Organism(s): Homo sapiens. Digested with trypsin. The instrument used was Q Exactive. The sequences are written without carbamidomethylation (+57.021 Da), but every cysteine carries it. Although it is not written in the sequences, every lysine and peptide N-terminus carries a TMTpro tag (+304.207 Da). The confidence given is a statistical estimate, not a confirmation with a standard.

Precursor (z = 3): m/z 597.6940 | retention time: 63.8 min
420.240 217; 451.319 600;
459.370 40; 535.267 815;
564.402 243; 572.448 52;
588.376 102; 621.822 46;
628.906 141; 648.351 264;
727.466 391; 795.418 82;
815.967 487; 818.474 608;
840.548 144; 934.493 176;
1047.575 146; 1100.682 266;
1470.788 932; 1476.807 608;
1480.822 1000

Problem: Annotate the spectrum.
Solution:
y1 +K 451.32
y2 +I 564.40
y3 +Y 727.47
y4 +I 840.55
y7 2+ +IFR 628.91
b1 +D 420.24
b2 +D 535.27
b3 +I 648.35
b4 +F 795.42
b5-NH3 934.49
b6-NH3 1047.58

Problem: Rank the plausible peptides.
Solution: {"DDIFRIYIK": "99%"}